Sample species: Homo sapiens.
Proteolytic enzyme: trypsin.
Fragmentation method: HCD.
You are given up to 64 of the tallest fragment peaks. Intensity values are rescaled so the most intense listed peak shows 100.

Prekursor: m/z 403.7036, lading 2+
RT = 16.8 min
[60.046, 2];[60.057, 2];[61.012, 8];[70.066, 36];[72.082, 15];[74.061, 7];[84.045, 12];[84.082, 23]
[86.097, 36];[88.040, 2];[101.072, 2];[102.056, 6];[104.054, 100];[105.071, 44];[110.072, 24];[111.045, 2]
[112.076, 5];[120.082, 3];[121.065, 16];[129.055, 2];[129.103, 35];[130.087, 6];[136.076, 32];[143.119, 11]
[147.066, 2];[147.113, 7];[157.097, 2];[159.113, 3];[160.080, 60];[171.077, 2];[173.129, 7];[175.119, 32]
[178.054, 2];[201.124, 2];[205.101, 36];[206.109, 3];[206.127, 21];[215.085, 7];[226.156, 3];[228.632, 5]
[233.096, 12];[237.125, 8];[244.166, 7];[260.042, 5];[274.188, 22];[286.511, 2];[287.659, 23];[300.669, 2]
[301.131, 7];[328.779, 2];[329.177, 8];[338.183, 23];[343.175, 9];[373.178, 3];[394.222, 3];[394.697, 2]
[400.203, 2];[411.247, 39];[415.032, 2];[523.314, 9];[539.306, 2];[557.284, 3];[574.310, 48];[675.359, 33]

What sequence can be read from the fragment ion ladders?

The 2+ precursor ion, m/z 403.7036, has neutral mass 805.393 Da.

Here is the y series, read from the C-terminus and starting from water plus a proton (19.018):
y1 175.119: +156.101 = R
y2 274.188: +99.069 = V
y3 411.247: +137.059 = H
y4 574.310: +163.063 = Y
y5 675.359: +101.049 = T
Last y ion to MH+: 131.04 = M

The matched peptide is MTYHVR, calculated mass 805.390 Da.

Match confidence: 0.98
Marked peaks: 72.082 [imm(V)], 74.061 [imm(T)], 104.054 [imm(M)], 110.072 [imm(H)], 136.076 [imm(Y)], 175.119 [y1], 205.101 [a2], 215.085 [b2-H2O], 233.096 [b2], 274.188 [y2], 287.659 [y4(2+)], 301.131 [internal-YH], 329.177 [y5-H2O(2+)], 338.183 [y5(2+)], 394.222 [y3-NH3], 394.697 [parent-H2O(2+)], 411.247 [y3], 557.284 [y4-NH3], 574.310 [y4], 675.359 [y5]